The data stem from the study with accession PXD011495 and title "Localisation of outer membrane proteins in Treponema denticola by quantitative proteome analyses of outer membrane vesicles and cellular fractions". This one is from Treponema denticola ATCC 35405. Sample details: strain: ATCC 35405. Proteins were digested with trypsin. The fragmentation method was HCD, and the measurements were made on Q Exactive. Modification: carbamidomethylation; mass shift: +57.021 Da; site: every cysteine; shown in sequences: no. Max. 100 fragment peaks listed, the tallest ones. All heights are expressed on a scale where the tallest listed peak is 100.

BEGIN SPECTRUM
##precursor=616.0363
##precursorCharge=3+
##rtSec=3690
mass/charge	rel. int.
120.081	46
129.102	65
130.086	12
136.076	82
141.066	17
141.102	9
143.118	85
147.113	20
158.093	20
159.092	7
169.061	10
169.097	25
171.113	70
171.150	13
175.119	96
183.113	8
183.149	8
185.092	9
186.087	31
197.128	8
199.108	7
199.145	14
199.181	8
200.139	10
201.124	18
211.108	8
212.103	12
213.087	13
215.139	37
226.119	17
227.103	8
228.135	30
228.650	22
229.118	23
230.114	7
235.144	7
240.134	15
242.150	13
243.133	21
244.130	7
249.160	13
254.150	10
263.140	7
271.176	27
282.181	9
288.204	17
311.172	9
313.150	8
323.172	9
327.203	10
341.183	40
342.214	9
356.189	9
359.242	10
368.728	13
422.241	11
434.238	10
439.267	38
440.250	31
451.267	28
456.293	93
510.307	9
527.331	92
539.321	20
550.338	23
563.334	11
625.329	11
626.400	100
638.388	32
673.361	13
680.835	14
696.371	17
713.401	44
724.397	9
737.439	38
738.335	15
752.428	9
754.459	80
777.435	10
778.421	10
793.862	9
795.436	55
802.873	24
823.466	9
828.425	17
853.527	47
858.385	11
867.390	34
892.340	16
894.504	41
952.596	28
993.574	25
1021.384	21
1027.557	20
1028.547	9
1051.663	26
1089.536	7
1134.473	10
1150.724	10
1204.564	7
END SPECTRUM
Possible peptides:
- AVANPDKVVVVQVAPAIR [secure, 99%]
Modifications: none | Mass error: +1.9 ppm | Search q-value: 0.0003 | From protein: Fe-hydrogenase (TDE_1593, Q73MB6) | Position in protein: 215-232 | Protein's organism: Treponema denticola | Order taken from the database: A1-V2, N4-K7
Marked peaks: 175.119 is y1, 288.204 is y2, 359.242 is y3, 456.293 is y4, 228.650 is y4^2, 527.331 is y5, 626.400 is y6, 754.459 is y7, 853.527 is y8, 952.596 is y9, 1051.663 is y10, 1150.724 is y11, 171.113 is b2, 242.150 is b3, 696.371 is b7, 795.436 is b8, 894.504 is b9, 993.574 is b10, 158.093 is y1-NH3, 271.176 is y2-NH3, 342.214 is y3-NH3, 439.267 is y4-NH3, 510.307 is y5-NH3, 737.439 is y7-NH3, 143.118 is a2, 141.102 is int(AP-CO), 169.097 is int(AP), 171.150 is int(VV-CO), 185.092 is int(PD-CO), 186.087 is int(AN), 199.145 is int(VV), 200.139 is int(VQ-CO), 212.103 is int(NP), 213.087 is int(PD), 228.135 is int(VQ), 240.134 is int(APA), 244.130 is int(DK), 282.181 is int(PAI), 327.203 is int(VVQ), 341.183 is int(PDK), 440.250 is int(PDKV), 539.321 is int(PDKVV), 638.388 is int(PDKVVV)